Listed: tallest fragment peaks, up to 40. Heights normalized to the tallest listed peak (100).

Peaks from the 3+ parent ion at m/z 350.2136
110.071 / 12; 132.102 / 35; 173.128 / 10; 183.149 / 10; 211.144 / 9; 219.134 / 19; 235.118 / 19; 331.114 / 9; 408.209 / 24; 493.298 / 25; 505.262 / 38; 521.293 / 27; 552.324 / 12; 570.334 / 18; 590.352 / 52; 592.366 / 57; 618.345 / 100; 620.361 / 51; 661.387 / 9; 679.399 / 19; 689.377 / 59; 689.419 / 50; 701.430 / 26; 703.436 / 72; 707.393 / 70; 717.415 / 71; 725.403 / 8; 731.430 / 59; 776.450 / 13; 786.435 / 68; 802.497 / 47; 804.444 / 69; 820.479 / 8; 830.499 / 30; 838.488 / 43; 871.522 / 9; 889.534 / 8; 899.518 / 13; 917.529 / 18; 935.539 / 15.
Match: LPHNRLVSL, probability 90%; or LRHPNIVSL, probability 10%
The evidence is split between these peptides.
Bond coverage: 7 of 8
Neutral mass: 1047.619 Da
Residues whose order the peaks leave open: N4-R5
Annotated peaks (first sequence):
110.071 → imm H
132.102 → y1+
183.149 → a2+
211.144 → b2+
219.134 → y2+
408.209 → int(HNR)
505.262 → int(PHNR)
521.293 → int(HNRL)
590.352 → a5+
618.345 → b5+
701.430 → y6+
703.436 → a6+
717.415 → int(PHNRLV)
731.430 → b6+
820.479 → y7-H2O+
830.499 → b7+
838.488 → y7+
889.534 → a8+
899.518 → b8-H2O+
917.529 → b8+
935.539 → y8+

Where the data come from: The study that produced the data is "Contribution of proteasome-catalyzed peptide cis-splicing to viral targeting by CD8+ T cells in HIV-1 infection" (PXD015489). Sample from Homo sapiens. Recorded for this sample: strain: C8166; material: T cell line cells; treatment: HIV-1 IIIB infection; extract: HLA class I-bound peptides (W6/32 immunoprecipitation). Digestion enzyme: none used. Measurements were performed with Orbitrap Fusion Lumos as the instrument.